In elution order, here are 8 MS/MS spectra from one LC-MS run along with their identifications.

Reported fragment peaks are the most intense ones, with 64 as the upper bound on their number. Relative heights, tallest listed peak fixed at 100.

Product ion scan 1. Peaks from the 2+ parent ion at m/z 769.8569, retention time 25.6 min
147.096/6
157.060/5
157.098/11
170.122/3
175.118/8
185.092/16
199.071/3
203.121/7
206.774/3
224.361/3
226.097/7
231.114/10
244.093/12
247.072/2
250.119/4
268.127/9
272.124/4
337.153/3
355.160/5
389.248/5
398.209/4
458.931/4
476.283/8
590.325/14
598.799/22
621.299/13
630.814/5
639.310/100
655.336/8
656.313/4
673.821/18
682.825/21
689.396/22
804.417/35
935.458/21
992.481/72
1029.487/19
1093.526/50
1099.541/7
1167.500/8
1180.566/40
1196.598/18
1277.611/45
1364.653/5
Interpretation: SSSPSTGMDVNSTLR
Estimated confidence: 99%
Explained peaks:
157.060  b2-H2O
157.098  internal SP-CO
175.118  y1
185.092  internal SP
244.093  b3-H2O
247.072  internal MD
272.124  internal SSP
389.248  y3
476.283  y4
590.325  y5
639.310  y12(2+)
673.821  y13-H2O(2+)
682.825  y13(2+)
689.396  y6
804.417  y7
935.458  y8
992.481  y9
1093.526  y10
1180.566  y11
1277.611  y12
1364.653  y13

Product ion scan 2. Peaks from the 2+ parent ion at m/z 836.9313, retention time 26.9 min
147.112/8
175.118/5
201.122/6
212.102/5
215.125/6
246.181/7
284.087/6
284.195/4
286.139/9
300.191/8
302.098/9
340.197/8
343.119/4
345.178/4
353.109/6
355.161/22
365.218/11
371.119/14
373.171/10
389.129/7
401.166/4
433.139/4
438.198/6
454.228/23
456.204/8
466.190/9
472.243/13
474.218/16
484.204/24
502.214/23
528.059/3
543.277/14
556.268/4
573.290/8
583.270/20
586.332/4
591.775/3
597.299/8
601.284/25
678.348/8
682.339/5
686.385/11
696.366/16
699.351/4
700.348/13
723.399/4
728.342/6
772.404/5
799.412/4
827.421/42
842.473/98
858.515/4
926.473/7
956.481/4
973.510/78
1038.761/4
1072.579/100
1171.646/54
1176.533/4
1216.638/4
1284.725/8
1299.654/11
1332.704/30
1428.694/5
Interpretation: EGDSLVVMPNKEQVK
Estimated confidence: 99%
Explained peaks:
147.112  y1
201.122  internal SL
212.102  internal PN
246.181  y2
284.087  b3-H2O
300.191  internal SLV
302.098  b3
340.197  internal PNK
371.119  b4-H2O
373.171  internal GDSL
389.129  b4
474.218  a5
484.204  b5-H2O
502.214  b5
573.290  a6
583.270  b6-H2O
586.332  y10(2+)
597.299  internal PNKEQ
601.284  b6
682.339  b7-H2O
686.385  y12(2+)
696.366  internal PNKEQV
700.348  b7
772.404  y14(2+)
842.473  y7
956.481  y8-NH3
973.510  y8
1072.579  y9
1171.646  y10
1284.725  y11

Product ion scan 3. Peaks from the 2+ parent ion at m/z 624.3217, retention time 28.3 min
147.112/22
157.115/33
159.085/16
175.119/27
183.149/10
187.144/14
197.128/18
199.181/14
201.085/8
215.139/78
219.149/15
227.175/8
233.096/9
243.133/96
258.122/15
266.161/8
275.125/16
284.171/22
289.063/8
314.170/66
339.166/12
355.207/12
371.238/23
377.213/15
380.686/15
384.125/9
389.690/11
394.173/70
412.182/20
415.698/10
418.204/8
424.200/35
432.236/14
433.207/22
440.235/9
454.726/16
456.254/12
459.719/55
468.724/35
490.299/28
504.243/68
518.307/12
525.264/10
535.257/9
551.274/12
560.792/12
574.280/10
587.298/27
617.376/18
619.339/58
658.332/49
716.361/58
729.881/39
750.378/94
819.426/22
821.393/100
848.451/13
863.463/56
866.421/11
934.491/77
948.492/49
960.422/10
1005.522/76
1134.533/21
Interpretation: LEALYAMTAHK
Estimated confidence: 90%
Explained peaks:
147.112  y1
215.139  a2
243.133  b2
266.161  y2-H2O
284.171  y2
314.170  b3
355.207  y3
456.254  y4
551.274  b10(2+)
587.298  y5
658.332  y6
821.393  y7
934.491  y8
1005.522  y9

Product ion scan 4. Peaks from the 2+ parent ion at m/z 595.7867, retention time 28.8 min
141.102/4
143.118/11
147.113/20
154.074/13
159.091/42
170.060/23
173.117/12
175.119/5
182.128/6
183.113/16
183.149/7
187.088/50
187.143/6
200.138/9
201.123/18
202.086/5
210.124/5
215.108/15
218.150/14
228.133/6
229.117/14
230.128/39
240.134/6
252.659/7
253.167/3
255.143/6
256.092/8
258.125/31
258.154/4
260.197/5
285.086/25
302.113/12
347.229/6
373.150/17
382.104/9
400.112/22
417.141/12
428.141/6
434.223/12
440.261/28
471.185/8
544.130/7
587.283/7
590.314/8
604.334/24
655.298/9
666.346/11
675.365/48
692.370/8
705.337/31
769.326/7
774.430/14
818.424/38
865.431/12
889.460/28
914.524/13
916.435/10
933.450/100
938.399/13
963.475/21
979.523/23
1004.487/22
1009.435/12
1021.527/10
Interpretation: WDDVAGLSEAK
Estimated confidence: 99%
Explained peaks:
147.113  y1
159.091  immonium W
200.138  y2-H2O
201.123  y2-NH3
218.150  y2
228.133  internal VAG
302.113  b2
417.141  b3
434.223  y4
604.334  y6
675.365  y7
774.430  y8
889.460  y9
1004.487  y10

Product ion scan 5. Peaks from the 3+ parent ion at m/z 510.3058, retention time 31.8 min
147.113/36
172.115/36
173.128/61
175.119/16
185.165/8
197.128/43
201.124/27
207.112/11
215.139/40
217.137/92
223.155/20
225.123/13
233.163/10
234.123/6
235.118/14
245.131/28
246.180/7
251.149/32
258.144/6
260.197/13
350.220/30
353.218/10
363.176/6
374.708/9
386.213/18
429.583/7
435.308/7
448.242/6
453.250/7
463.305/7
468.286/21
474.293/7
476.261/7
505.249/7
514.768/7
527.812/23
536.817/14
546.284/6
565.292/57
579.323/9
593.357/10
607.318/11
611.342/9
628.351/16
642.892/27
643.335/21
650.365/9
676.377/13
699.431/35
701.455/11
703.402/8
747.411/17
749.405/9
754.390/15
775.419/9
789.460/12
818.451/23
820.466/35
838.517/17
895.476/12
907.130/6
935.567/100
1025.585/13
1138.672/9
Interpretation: MLVLHPHGASLLIK
Estimated confidence: 99%
Explained peaks:
147.113  y1
217.137  a2
245.131  b2
260.197  y2
350.220  internal VLH
363.176  internal PHGA
463.305  internal LVLH
468.286  y9(2+)
527.812  y10-H2O(2+)
536.817  y10(2+)
593.357  y11(2+)
642.892  y12(2+)
699.431  y13(2+)
701.455  y7
838.517  y8
935.567  y9

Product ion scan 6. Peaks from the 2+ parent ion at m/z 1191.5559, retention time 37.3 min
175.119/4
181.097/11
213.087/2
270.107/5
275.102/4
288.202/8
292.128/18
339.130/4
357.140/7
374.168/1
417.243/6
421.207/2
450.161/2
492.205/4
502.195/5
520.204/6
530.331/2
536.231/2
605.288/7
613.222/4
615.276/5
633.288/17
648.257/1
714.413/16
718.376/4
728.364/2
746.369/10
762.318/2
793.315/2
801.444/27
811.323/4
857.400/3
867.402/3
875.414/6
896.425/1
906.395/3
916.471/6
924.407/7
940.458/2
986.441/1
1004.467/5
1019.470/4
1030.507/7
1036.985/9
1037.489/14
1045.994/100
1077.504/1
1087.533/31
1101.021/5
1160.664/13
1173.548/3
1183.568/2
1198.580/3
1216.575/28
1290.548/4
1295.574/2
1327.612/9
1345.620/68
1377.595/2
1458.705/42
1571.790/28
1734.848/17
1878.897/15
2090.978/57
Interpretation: YQPDGSYLIEEGNDSPSLELR
Estimated confidence: 99%
Explained peaks:
175.119  y1
213.087  internal PD
270.107  internal PDG
275.102  b2-NH3
288.202  y2
292.128  b2
357.140  internal PDGS
417.243  y3
421.207  internal GSYL
520.204  internal PDGSY
530.331  y4
633.288  internal PDGSYL
648.257  b6
714.413  y6
793.315  b7-H2O
801.444  y7
811.323  b7
906.395  b8-H2O
916.471  y8
924.407  b8
1030.507  y9
1036.985  y19-H2O(2+)
1037.489  b9
1045.994  y19(2+)
1087.533  y10
1101.021  y20-H2O(2+)
1216.575  y11
1295.574  b11
1327.612  y12-H2O
1345.620  y12
1458.705  y13
1571.790  y14
1734.848  y15
1878.897  y17
2090.978  y19

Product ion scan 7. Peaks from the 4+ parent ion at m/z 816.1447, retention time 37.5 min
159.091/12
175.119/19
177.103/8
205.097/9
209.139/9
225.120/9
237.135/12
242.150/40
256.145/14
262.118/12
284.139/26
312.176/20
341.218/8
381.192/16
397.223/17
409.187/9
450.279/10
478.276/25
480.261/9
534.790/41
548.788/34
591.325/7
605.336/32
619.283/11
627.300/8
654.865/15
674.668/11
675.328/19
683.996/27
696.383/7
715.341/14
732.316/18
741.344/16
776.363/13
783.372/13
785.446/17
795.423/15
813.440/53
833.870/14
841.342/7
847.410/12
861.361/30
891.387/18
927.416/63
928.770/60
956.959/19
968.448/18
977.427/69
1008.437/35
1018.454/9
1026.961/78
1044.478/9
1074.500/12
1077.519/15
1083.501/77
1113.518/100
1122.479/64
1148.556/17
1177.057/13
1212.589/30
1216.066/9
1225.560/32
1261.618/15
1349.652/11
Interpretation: IQVHPTHPWLVTADDSDHVSVWNWEHR
Estimated confidence: 99%
Explained peaks:
159.091  immonium W
175.119  y1
209.139  internal VH-CO
225.120  b2-NH3
237.135  internal VH
242.150  b2
256.145  internal PW-CO
284.139  internal PW
312.176  y2
341.218  b3
397.223  internal PWL
450.279  a4
478.276  b4
548.788  b9(2+)
605.336  b10(2+)
627.300  y4
654.865  b11(2+)
675.328  y10(2+)
683.996  b18(3+)
696.383  b12-H2O(2+)
741.344  y5
776.363  y12(2+)
785.446  a7
795.423  b7-H2O
813.440  b7
833.870  y13(2+)
891.387  y14(2+)
927.416  y6
928.770  y23(3+)
956.959  b17(2+)
977.427  y16(2+)
1018.454  y17-NH3(2+)
1026.961  y17(2+)
1074.500  y18-H2O(2+)
1083.501  y18(2+)
1113.518  y8
1212.589  y9
1216.066  y20-H2O(2+)
1349.652  y10

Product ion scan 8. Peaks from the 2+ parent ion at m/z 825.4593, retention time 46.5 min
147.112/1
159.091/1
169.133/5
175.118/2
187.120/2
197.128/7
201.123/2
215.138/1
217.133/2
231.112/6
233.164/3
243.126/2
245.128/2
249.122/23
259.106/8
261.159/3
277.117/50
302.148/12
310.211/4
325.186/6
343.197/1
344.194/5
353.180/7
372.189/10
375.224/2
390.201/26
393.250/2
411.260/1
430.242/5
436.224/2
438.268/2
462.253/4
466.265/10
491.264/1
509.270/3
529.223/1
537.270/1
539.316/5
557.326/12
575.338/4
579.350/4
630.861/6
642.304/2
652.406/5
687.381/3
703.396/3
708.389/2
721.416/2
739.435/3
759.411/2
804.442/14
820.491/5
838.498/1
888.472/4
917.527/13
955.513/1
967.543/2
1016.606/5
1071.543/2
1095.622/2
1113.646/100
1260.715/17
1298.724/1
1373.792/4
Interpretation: EFLFPVITQLSVEK
Estimated confidence: 99%
Explained peaks:
147.112  y1
169.133  internal PV-CO
197.128  internal PV
201.123  internal LS
215.138  internal IT
217.133  internal FP-CO
233.164  internal FL-CO
245.128  internal FP
249.122  a2
259.106  b2-H2O
261.159  internal FL
277.117  b2
310.211  internal PVI
325.186  internal ITQ-H2O
343.197  internal ITQ
344.194  internal FPV
372.189  b3-H2O
375.224  y3
390.201  b3
411.260  internal PVIT
462.253  y4
509.270  a4
537.270  b4
539.316  internal PVITQ
557.326  y10(2+)
575.338  y5
630.861  y11(2+)
703.396  y6
804.442  y7
917.527  y8
1113.646  y10
1260.715  y11
1373.792  y12

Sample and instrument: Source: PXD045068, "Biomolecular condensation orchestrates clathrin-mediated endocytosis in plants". Sample organism: Arabidopsis thaliana. PSB-D Arabidopsis cell suspension cultures expressing AtEH1-linker-TurboID; biotinylated proteins streptavidin-enriched and digested; LC-MS/MS on Q Exactive; Mascot search; enrichment scored against unrelated-bait TurboID datasets. Experimental condition: strain: PSB-D; material: cell suspension culture. The peptides result from digestion with trypsin. Note that the instrument was Q Exactive.